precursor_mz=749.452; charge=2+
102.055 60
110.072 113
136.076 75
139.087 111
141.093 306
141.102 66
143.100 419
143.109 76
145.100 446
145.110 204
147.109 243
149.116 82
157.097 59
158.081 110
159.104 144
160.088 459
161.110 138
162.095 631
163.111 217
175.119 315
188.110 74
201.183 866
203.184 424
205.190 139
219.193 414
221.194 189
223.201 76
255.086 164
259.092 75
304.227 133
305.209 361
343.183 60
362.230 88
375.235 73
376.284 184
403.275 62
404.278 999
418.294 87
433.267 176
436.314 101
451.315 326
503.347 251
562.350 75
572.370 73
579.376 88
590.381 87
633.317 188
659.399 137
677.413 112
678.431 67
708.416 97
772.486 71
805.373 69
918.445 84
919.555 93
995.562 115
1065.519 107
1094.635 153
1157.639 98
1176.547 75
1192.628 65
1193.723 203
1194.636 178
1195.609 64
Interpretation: [iTRAQ8plex]-VVSSIEQK[iTRAQ8plex] (confidence 99%)
PTMs: an iTRAQ 8-plex tag on the N-terminus and an iTRAQ 8-plex tag on K8
Monoisotopic mass: 1496.9024 Da
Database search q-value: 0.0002
Organism: Homo sapiens
Neutral mass: 1496.889 Da
Order not shown by the fragments: none
Ions assigned: 102.055 = immonium E | 305.209 = cleaved tag | 376.284 = a1 | 404.278 = b1 | 451.315 = y1 | 503.347 = b2 | 562.350 = y2-NH3 | 572.370 = b3-H2O | 579.376 = y2 | 590.381 = b3 | 659.399 = b4-H2O | 677.413 = b4 | 708.416 = y3 | 772.486 = b5-H2O | 995.562 = y6 | 1094.635 = y7

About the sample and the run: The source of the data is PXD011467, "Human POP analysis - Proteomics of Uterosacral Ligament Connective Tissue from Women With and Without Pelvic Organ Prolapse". organism=Homo sapiens. Conditions of this sample: material: uterosacral ligament connective tissue. Proteins were subjected to digestion with trypsin. Note that the instrument was Q Exactive.